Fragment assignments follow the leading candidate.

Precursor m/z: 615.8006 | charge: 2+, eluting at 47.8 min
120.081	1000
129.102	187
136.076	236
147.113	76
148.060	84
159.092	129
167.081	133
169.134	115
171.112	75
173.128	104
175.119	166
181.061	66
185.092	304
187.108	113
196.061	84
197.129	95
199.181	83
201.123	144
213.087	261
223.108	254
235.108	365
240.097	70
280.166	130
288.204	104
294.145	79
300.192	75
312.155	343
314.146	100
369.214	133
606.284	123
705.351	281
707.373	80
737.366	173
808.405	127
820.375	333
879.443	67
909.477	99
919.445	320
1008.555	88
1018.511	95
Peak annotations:
y1 +R: 175.12
y4 +WNM: 606.28
y5 +V: 705.35
y6 +D: 820.38
y7 +V: 919.45
y8 +V: 1018.51
b2 +DP: 213.09
b3 +V: 312.16
b3-H2O: 294.15
a2: 185.09
immonium W: 159.09
Candidates:
#1 DPVVDVWNMR: 99%
Modified residues: none; Molecular formula: C54H83N15O16S; Precursor error: +0.3 ppm; Intensity explained: 35%; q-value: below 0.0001; Species: Mus musculus; Neutral mass: 1229.587 Da; Termini: one end was not made by the enzyme

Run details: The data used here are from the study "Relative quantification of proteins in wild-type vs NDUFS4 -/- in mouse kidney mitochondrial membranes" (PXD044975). Sampled organism(s): Mus musculus. Recorded for this sample: material: kidney mitochondrial membranes; genotype: wild type; health: healthy; time: age 4-5 weeks. Enzyme used for proteolysis: trypsin. These are HCD spectra acquired on Q Exactive HF.